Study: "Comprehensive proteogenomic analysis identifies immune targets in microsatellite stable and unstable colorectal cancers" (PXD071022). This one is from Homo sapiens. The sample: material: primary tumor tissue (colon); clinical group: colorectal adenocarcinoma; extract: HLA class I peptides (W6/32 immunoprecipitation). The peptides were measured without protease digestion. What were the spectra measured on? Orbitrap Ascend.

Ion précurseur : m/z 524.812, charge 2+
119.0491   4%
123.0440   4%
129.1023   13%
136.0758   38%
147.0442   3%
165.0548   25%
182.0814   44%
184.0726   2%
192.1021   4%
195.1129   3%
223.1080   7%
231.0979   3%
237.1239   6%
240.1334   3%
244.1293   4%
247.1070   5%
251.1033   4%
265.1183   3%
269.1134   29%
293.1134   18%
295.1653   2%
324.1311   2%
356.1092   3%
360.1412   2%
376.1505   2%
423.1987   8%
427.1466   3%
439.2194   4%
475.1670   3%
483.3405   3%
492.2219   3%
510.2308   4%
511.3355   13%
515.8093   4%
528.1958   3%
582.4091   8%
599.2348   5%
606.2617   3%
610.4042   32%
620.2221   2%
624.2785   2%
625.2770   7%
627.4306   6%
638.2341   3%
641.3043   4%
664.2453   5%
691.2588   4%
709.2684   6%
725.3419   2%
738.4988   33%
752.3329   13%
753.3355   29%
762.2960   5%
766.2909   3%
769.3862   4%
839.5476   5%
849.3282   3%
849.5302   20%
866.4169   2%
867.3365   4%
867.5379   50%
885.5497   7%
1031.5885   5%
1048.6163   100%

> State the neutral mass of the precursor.
Computed: 1047.609 Da. Method: (m/z − 1.00728) × 2.

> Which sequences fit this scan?
* RQLIVKEY | 0.98

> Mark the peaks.
182.0814 [y1], 439.2194 [y3], 511.3355 [b4], 610.4042 [b5], 738.4988 [b6], 867.5379 [b7], 293.1134 [y2-H2O], 849.5302 [b7-H2O], 483.3405 [a4], 582.4091 [a5], 839.5476 [a7], 515.8093 [p-H2O++], 1048.6163 [p], 136.0758 [immonium Y]
Probable second peptide in the scan: HADVSNQLY (2+, m/z 523.75): 295.1653 [y2], 324.1311 [b3], 423.1987 [b4], 510.2308 [b5], 624.2785 [b6], 752.3329 [b7]